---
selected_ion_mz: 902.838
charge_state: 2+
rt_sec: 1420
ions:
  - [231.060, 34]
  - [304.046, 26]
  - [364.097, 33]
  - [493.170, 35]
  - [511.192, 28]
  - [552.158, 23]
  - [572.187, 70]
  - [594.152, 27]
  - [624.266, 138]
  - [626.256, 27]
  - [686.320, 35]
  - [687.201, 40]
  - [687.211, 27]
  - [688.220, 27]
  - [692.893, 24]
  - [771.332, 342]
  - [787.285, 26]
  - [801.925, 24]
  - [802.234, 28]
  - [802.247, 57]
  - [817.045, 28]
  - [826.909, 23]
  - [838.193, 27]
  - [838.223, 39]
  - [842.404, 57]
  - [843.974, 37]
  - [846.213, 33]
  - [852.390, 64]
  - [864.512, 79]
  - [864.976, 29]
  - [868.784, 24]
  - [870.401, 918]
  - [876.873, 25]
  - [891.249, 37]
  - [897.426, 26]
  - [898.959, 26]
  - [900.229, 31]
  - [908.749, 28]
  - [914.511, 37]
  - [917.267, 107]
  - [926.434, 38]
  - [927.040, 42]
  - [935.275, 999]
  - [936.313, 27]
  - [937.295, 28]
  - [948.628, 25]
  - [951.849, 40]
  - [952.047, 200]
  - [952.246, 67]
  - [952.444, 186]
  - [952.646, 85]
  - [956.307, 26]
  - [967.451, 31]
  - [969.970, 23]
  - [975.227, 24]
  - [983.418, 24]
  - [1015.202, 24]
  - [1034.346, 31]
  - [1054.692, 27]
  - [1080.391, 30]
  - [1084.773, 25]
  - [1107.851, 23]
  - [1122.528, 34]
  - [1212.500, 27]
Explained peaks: y2-18 at 231.06, y3 at 364.10, b4-18 at 493.17, internal PEDDD at 572.19, y5 at 594.15, b5 at 624.27, internal PEDDDD at 687.21, b6 at 771.33, y7 at 838.22, a7 at 842.40, b7-18 at 852.39, b7 at 870.40, y8-18 at 917.27, y8 at 935.28, b8 at 967.45, y9 at 1034.35
Best match: EEHDIFVPEDDDDDD [highly likely]
Bond coverage: 6 of 14; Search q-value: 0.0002; Protein: Essential MCU regulator, mitochondrial (Smdt1, Q9DB10); Protein positions: 93-107; Observed mass: 1803.661 Da

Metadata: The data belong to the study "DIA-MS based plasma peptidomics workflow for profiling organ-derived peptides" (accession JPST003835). Organism(s): Mus musculus. Recorded for this sample: material: kidney; extract: endogenous peptide extract. Protease digestion: not performed. The data come from timsTOF HT.